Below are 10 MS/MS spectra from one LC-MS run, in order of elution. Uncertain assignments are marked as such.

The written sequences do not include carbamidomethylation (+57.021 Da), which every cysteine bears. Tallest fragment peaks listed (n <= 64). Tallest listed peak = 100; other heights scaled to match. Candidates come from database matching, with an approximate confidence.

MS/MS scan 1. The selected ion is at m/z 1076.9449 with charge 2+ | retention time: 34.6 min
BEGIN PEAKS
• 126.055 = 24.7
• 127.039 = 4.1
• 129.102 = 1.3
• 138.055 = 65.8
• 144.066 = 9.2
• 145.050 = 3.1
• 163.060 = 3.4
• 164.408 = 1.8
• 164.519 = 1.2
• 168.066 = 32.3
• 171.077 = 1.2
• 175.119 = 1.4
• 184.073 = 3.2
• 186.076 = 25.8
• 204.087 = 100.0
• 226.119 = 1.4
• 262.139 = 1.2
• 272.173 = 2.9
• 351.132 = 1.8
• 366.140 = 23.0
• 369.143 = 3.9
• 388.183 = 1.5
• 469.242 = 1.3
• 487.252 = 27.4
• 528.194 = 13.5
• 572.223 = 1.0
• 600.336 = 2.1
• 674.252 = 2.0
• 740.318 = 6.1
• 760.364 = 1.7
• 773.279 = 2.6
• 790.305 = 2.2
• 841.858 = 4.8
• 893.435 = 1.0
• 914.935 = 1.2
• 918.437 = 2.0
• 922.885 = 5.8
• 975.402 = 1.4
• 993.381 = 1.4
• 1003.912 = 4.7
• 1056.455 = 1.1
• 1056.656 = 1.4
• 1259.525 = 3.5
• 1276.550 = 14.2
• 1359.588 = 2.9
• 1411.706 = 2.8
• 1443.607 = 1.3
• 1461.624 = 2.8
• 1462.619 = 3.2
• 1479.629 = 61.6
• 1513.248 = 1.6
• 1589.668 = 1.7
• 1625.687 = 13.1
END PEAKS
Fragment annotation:
mz,ion
129.102,y1-H2O
138.055,ox HexNAc fragment
144.066,ox HexNAc fragment
168.066,ox HexNAc-2H2O
186.076,ox HexNAc-H2O
204.087,ox HexNAc
226.119,PQ internal
262.139,y2
366.140,ox HexHexNAc
469.242,y4-H2O
487.252,y4
528.194,ox Hex2HexNAc
600.336,y5
740.318,Y1(2+)
760.364,y6
773.279,b7-NH3
790.305,b7
841.858,Y2(2+)
918.437,y8
922.885,Y3(2+)
1003.912,Y4(2+)
1276.550,Y0
1479.629,Y1
1625.687,Y1+Fuc
Proposed sequence: DEN[Glycan:HexNAc2Hex2Fuc1]GTCIPQDK
Estimated confidence: 90%

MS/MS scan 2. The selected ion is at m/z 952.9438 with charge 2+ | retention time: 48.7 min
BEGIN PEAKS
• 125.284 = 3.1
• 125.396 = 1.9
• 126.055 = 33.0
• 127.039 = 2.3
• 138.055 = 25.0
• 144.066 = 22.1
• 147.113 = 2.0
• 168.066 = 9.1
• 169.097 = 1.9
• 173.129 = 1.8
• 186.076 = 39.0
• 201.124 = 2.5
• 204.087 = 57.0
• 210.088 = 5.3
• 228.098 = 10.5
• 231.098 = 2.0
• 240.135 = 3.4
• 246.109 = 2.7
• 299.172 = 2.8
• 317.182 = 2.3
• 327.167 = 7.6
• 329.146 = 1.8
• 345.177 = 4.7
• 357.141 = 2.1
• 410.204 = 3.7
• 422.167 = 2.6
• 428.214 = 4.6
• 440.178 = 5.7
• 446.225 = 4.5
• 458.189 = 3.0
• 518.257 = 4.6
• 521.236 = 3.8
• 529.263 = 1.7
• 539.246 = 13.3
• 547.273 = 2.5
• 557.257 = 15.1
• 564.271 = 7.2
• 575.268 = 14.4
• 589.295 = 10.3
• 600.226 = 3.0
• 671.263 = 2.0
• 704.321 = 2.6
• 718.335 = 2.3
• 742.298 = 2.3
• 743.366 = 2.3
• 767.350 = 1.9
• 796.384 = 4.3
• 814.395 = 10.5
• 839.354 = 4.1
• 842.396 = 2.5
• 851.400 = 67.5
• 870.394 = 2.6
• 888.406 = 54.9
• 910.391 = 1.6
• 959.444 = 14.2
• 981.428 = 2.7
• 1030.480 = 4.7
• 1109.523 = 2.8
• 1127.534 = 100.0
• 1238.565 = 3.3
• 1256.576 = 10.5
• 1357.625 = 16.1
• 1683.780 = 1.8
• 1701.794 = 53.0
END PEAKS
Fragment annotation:
mz,ion
138.055,ox HexNAc fragment
144.066,ox HexNAc fragment
147.113,y1
168.066,ox HexNAc-2H2O
169.097,PA internal
186.076,ox HexNAc-H2O
201.124,y2-NH3
204.087,ox HexNAc
228.098,b3-H2O
231.098,TE internal
240.135,PAA internal
246.109,b3
317.182,a4
327.167,b4-H2O
345.177,b4
428.214,b5-H2O
446.225,b5
518.257,y6
539.246,PAAPSD internal
547.273,a6
557.257,b6-H2O
564.271,y13(2+)
575.268,b6
589.295,y7
704.321,y8
796.384,b9-H2O
814.395,b9
851.400,Y0(2+)
870.394,y10-H2O
888.406,y10
959.444,y11
1030.480,y12
1109.523,y13-H2O
1127.534,y13
1238.565,y14-H2O
1256.576,y14
1357.625,y15
1701.794,Y0
Proposed sequence: GSTVTEPAAPSDAGGDAAK with O-linked sugar of composition HexNAc1 (+203.079 Da); the site is not settled
Estimated confidence: 90%

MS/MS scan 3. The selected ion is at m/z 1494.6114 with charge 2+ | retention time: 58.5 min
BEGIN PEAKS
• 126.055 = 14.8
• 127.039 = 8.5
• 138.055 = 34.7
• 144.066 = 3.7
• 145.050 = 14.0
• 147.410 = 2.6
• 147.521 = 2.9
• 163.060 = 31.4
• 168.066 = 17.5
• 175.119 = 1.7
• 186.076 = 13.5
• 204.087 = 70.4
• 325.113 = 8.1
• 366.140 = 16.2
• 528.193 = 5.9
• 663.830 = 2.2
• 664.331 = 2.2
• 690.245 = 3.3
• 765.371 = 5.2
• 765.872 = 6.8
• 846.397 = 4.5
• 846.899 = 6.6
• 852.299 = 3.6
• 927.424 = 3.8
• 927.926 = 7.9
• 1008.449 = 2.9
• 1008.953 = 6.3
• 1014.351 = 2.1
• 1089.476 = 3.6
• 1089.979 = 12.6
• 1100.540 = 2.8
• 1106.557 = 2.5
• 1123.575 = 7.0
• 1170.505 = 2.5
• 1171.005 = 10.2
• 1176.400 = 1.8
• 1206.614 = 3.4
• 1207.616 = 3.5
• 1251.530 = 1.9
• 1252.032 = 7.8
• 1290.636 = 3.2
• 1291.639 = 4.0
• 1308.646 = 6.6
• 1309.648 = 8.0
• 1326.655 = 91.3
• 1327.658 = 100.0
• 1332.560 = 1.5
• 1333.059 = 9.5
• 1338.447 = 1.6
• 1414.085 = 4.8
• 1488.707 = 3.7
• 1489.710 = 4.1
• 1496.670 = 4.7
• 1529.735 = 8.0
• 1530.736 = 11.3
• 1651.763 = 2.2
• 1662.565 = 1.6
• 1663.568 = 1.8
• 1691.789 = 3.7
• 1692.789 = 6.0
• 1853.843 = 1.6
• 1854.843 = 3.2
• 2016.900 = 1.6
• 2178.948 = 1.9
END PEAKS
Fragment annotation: -
Proposed sequence: no confident match

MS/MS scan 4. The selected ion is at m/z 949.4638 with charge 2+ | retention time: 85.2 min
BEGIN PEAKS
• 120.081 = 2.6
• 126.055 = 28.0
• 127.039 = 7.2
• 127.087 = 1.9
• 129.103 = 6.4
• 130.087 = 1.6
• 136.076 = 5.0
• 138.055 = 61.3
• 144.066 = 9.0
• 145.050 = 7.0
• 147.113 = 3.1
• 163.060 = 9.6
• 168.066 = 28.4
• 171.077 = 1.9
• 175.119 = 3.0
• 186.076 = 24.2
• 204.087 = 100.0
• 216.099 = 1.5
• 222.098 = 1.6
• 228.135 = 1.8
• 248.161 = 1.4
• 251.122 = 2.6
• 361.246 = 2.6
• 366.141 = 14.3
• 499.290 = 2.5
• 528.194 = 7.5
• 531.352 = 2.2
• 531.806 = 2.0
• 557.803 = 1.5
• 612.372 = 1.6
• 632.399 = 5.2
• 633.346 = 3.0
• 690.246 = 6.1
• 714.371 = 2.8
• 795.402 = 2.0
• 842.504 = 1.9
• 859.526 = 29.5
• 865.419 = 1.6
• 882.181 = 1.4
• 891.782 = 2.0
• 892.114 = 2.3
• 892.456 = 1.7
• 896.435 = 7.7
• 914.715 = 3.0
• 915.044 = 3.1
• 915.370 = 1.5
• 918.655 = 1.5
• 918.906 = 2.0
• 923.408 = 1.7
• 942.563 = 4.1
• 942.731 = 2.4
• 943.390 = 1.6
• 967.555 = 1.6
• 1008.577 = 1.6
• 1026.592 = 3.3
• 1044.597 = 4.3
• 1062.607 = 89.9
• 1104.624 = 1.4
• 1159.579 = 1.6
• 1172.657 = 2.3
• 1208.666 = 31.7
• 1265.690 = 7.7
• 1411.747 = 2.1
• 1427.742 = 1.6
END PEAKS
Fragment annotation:
mz,ion
129.103,y1-H2O
130.087,y1-NH3
138.055,ox HexNAc fragment
144.066,ox HexNAc fragment
147.113,y1
168.066,ox HexNAc-2H2O
186.076,ox HexNAc-H2O
204.087,ox HexNAc
228.135,b2
248.161,y2
361.246,y3
366.141,ox HexHexNAc
499.290,b5
528.194,ox Hex2HexNAc
531.352,y5
531.806,Y1(2+)
612.372,b6
632.399,y6
633.346,Y2(2+)
714.371,Y3(2+)
795.402,Y4(2+)
859.526,Y0
1062.607,Y1
1208.666,Y1+Fuc
1265.690,Y2
1411.747,Y2+Fuc
1427.742,Y3
Proposed sequence: NITGILTK plus an N-glycan near 1038 Da; its composition is open
Estimated confidence: 90%

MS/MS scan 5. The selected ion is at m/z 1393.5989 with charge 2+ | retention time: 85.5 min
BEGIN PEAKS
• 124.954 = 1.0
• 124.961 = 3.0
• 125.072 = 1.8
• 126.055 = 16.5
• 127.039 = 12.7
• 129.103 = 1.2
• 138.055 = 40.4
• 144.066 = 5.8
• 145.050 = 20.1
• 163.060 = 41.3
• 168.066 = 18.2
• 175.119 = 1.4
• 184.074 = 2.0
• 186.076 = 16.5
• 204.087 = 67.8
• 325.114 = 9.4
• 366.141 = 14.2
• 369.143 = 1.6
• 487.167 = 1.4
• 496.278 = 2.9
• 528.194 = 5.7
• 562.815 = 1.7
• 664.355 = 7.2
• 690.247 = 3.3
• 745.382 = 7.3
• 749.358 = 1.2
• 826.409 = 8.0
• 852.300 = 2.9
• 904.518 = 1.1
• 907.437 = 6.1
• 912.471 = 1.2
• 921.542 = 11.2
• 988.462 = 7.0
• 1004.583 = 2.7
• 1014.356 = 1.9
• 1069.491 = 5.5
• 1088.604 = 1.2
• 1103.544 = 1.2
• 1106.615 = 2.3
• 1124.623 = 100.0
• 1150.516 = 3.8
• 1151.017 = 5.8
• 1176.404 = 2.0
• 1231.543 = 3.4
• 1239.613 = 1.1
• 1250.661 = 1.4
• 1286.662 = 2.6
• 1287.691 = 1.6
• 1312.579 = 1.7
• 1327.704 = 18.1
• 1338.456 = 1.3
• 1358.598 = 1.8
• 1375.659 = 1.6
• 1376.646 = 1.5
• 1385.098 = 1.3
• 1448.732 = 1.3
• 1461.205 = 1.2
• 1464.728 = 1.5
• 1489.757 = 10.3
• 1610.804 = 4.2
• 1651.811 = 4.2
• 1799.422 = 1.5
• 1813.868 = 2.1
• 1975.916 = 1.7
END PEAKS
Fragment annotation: -
Proposed sequence: unknown

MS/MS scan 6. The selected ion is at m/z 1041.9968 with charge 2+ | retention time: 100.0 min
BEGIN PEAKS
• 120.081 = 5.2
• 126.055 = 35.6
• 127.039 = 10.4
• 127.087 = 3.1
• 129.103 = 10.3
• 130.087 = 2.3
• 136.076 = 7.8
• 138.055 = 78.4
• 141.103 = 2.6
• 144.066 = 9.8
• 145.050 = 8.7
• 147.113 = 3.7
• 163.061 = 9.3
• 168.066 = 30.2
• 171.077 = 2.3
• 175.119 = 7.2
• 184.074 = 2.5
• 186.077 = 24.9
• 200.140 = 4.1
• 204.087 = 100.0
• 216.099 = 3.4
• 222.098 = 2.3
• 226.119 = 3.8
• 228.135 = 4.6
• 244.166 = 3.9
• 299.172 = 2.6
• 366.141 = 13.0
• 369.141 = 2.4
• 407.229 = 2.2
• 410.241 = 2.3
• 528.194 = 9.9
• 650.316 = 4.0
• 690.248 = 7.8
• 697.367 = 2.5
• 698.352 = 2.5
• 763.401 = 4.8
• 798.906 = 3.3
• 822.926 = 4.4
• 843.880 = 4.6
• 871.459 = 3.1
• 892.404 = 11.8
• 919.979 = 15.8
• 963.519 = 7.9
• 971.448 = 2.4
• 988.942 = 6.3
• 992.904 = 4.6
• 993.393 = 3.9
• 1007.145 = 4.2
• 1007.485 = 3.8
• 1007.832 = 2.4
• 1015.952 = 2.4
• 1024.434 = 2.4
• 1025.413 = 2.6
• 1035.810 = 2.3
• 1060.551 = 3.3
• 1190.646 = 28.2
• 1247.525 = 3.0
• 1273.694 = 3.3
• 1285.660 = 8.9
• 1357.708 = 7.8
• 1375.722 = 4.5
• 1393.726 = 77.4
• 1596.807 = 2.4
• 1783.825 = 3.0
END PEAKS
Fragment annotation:
mz,ion
129.103,y1-H2O
130.087,y1-NH3
136.076,imm Y
138.055,ox HexNAc fragment
144.066,ox HexNAc fragment
147.113,y1
168.066,ox HexNAc-2H2O
186.077,ox HexNAc-H2O
200.140,a2
204.087,ox HexNAc
228.135,b2
244.166,y2
366.141,ox HexHexNAc
407.229,y3
410.241,b4-H2O
528.194,ox Hex2HexNAc
650.316,y5
697.367,Y1(2+)
763.401,y6
798.906,Y2(2+)
963.519,y8
1190.646,Y0
1393.726,Y1
1596.807,Y2
Proposed sequence: NISIIQDYPK, glycosylated (about 892 Da of glycan, composition uncertain)
Estimated confidence: 90%

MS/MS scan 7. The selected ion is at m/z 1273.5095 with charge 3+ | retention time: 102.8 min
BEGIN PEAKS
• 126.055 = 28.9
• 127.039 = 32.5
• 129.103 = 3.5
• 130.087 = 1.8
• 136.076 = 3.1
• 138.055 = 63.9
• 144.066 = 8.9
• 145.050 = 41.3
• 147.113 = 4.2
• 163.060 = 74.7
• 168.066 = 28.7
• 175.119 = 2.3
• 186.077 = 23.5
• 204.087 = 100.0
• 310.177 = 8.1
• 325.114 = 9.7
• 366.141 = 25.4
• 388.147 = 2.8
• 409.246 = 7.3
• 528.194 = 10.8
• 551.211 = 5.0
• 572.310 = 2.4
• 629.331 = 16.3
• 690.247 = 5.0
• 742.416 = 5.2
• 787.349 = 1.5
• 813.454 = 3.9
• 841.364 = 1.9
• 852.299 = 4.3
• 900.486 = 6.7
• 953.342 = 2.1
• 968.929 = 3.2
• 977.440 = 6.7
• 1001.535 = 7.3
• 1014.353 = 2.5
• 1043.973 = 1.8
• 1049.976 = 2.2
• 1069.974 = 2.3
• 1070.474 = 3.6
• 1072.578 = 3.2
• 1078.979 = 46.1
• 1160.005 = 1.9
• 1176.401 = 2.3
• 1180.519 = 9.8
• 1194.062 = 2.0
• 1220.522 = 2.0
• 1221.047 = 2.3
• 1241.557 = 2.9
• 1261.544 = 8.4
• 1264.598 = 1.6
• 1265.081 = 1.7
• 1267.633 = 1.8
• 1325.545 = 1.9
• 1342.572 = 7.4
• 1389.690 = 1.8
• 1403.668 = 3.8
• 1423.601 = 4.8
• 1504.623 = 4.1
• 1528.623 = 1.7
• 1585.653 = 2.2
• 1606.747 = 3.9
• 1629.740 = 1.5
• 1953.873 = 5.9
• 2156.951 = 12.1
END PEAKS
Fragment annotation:
mz,ion
129.103,y1-H2O
130.087,y1-NH3
136.076,imm Y
138.055,ox HexNAc fragment
144.066,ox HexNAc fragment
147.113,y1
168.066,ox HexNAc-2H2O
186.077,ox HexNAc-H2O
204.087,ox HexNAc
310.177,y2
366.141,ox HexHexNAc
388.147,b4
409.246,y3
528.194,ox Hex2HexNAc
551.211,b5
572.310,y4
629.331,y5
742.416,y6
787.349,Y2(3+)
813.454,y7
841.364,Y3(3+)
900.486,y8
953.342,b9
977.440,Y0(2+)
1001.535,y9
1072.578,y10
1078.979,Y1(2+)
1180.519,Y2(2+)
1261.544,Y3(2+)
1325.545,b13
1342.572,Y4(2+)
1403.668,y13
1423.601,Y5(2+)
1953.873,Y0
2156.951,Y1
Proposed sequence: DTGNYGCN[Glycan:HexNAc2Hex9]ATSAIGYVYK
Estimated confidence: 90%

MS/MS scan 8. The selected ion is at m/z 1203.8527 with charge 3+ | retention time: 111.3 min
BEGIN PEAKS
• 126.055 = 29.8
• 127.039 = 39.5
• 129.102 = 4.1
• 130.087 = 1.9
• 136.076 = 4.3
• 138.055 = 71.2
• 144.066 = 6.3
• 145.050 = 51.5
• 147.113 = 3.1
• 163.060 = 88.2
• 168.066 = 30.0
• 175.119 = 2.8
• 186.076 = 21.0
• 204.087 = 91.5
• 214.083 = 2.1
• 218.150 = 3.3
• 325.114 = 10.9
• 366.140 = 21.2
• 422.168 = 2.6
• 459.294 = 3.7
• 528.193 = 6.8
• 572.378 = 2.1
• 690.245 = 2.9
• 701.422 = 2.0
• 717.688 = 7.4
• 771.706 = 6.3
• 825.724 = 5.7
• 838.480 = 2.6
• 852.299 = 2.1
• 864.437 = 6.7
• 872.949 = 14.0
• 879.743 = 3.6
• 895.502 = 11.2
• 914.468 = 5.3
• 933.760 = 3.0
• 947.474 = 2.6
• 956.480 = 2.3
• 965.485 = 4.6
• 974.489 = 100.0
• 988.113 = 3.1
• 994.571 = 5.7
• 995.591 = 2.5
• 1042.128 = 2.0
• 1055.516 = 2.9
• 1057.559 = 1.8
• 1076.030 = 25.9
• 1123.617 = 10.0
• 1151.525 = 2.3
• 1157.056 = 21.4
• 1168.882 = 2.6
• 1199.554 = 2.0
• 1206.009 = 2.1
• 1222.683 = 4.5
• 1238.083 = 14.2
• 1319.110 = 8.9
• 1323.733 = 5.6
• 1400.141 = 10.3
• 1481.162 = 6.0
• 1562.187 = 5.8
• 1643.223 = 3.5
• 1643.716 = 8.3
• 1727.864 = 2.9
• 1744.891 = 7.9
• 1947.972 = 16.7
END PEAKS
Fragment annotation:
mz,ion
129.102,y1-H2O
130.087,y1-NH3
136.076,imm Y
138.055,ox HexNAc fragment
144.066,ox HexNAc fragment
147.113,y1
168.066,ox HexNAc-2H2O
186.076,ox HexNAc-H2O
204.087,ox HexNAc
218.150,y2
366.140,ox HexHexNAc
422.168,b4
459.294,y5
528.193,ox Hex2HexNAc
572.378,y6
701.422,y7
717.688,Y2(3+)
771.706,Y3(3+)
825.724,Y4(3+)
838.480,y8
872.949,Y0(2+)
879.743,Y5(3+)
895.502,y9
974.489,Y1(2+)
994.571,y10
1076.030,Y2(2+)
1123.617,y11
1157.056,Y3(2+)
1222.683,y12
1238.083,Y4(2+)
1319.110,Y5(2+)
1323.733,y13
1744.891,Y0
1947.972,Y1
Proposed sequence: GSN[Glycan:HexNAc2Hex9]YTVEVGHEIGALAK
Estimated confidence: 90%

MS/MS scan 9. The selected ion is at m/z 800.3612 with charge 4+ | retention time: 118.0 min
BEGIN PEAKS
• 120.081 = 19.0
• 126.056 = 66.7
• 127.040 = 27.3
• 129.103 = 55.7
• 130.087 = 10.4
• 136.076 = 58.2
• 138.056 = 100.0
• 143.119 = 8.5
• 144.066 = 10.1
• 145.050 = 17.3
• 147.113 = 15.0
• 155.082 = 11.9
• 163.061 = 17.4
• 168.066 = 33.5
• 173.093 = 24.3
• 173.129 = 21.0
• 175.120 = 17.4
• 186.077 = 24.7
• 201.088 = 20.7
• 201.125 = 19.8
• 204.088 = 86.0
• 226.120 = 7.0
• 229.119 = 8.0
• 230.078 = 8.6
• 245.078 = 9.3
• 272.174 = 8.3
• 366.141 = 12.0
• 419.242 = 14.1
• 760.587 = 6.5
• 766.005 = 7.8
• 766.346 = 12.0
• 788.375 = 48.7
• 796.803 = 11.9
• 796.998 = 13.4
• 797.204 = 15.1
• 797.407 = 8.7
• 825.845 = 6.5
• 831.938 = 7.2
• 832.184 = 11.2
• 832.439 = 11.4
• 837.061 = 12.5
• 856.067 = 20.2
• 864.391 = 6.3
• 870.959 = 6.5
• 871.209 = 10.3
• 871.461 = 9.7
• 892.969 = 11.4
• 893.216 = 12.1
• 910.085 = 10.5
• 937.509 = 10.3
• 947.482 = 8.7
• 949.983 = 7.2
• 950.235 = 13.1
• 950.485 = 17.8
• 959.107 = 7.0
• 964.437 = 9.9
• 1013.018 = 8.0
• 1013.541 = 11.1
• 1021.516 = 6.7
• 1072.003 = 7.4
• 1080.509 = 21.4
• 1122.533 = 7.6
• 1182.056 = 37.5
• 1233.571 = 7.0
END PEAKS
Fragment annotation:
mz,ion
120.081,imm F
136.076,imm Y
138.056,ox HexNAc fragment
144.066,ox HexNAc fragment
168.066,ox HexNAc-2H2O
175.120,y1
186.077,ox HexNAc-H2O
201.125,ID-CO internal
204.088,ox HexNAc
229.119,ID internal
272.174,y2
366.141,ox HexHexNAc
419.242,y3
788.375,Y1(3+)
837.061,Y1+Fuc(3+)
856.067,Y2(3+)
910.085,Y3(3+)
947.482,y7
964.437,y16-NH3(2+)
1080.509,b10-H2O
1182.056,Y1(2+)
1233.571,y10
Proposed sequence: SKNGTYYLNGDYHIDFPR with an N-glycan of about 1038 Da, composition not settled
Estimated confidence: 90%

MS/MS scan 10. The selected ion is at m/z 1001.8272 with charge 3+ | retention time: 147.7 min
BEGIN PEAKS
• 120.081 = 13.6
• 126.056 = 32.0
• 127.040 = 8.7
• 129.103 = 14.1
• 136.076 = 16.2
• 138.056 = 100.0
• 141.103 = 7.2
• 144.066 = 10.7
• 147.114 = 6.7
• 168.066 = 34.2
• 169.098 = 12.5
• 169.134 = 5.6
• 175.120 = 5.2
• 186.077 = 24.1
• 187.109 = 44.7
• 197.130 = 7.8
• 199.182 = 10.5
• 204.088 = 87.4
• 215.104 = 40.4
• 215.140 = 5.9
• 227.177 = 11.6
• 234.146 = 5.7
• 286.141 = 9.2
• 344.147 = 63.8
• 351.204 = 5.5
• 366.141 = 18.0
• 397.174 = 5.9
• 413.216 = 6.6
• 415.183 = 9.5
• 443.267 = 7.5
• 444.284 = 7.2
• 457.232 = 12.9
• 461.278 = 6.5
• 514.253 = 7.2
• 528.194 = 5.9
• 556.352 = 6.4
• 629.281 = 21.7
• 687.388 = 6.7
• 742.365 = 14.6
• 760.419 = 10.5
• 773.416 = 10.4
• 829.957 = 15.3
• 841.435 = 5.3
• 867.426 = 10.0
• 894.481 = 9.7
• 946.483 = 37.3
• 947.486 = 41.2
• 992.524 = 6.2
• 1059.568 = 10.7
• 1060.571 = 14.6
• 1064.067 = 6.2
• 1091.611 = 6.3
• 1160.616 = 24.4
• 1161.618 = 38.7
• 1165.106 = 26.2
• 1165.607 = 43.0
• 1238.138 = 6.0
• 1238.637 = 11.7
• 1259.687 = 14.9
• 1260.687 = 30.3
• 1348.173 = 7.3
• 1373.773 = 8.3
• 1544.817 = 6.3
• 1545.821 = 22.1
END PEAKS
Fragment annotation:
mz,ion
120.081,imm F
129.103,y1-H2O
138.056,ox HexNAc fragment
144.066,ox HexNAc fragment
147.114,y1
168.066,ox HexNAc-2H2O
186.077,ox HexNAc-H2O
199.182,a2
204.088,ox HexNAc
227.177,b2
366.141,ox HexHexNAc
413.216,y3
443.267,b4-H2O
461.278,b4
528.194,ox Hex2HexNAc
556.352,b5-H2O
867.426,y7
1165.106,Y1(2+)
1165.607,Y1(2+) isotope
1238.138,Y1+Fuc(2+)
1238.637,Y1+Fuc(2+) isotope
Proposed sequence: ILFSILGVNSTNPDEIHEK with an N-glycan of about 876 Da, composition not settled, taking the precursor as the M+1 isotope peak
Estimated confidence: 90%

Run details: Taxonomy: Bombyx mori. The sample: extract: HILIC glycopeptide enrichment, trypsin in-solution digest. The digesting enzyme was trypsin. Tandem mass spectra were obtained on Q Exactive HF by means of HCD fragmentation.